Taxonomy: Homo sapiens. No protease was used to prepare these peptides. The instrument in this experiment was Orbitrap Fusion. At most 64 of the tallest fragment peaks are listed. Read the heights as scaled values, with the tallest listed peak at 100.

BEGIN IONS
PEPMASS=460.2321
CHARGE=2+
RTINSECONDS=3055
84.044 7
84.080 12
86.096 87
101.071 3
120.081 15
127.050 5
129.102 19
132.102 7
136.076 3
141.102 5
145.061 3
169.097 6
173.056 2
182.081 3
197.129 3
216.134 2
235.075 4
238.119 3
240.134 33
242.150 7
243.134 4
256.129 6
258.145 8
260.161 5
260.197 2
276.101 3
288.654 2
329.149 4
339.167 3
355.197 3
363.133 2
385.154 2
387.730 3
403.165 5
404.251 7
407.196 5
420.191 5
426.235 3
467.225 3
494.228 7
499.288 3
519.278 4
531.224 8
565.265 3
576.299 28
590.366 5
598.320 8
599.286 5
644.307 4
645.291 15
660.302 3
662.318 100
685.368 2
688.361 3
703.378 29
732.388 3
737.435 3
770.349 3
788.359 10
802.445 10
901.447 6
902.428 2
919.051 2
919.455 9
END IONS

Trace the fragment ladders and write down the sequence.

Neutral mass 918.450 Da (precursor m/z 460.2321, 2+).

Series: y; read from: C-terminus; start: water plus a proton (19.018):
y1 132.102: +113.084 = L/I
y2 260.161: +128.059 = Q
y3 407.196: +147.035 = M(+15.99)
y4 494.228: +87.032 = S
y5 565.265: +71.037 = A
y6 662.318: +97.053 = P
Subtract the last y ion from the whole peptide (MH+): 257.14 = a gap, perhaps E + K, or R + T

For the b series, read from the N-terminus and start from a proton (1.007):
b2 145.061: +144.054 = a gap, perhaps G + S
b3 258.145: +113.084 = L/I
b4 355.197: +97.052 = P
b5 426.235: +71.038 = A
b7 660.302: +234.067 = a gap, perhaps C + M, or M(+15.99) + S
b8 788.359: +128.057 = Q
How far from the last b ion to MH+ minus water? 113.09 = L/I

Together the steps give [gap 144.054]LPASM(+15.99)QL, with each open stretch written as its mass. Leu and Ile weigh the same, so both are written L.

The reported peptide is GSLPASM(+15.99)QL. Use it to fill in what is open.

- GS: calculated 144.053, observed 144.054
Whole peptide: calculated 918.448 Da, measured 918.450.

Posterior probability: 99%
Fragment ions:
132.102: y1
260.161: y2
407.196: y3
494.228: y4
565.265: y5
662.318: y6
145.061: b2
258.145: b3
355.197: b4
426.235: b5
660.302: b7
788.359: b8
242.150: y2-H2O
243.134: y2-NH3
598.320: y6-CH4SO
644.307: y6-H2O
645.291: y6-NH3
127.050: b2-H2O
240.134: b3-H2O
770.349: b8-H2O
919.455: prec
141.102: int(PA-CO)
169.097: int(PA)
235.075: int(SM(+15.99))
238.119: int(PAS-H2O)
256.129: int(PAS)
276.101: int(M(+15.99)Q)
363.133: int(SM(+15.99)Q)
403.165: int(PASM(+15.99))
531.224: int(PASM(+15.99)Q)
84.044: imm(Q-NH3)
86.096: imm(L/I)
101.071: imm(Q)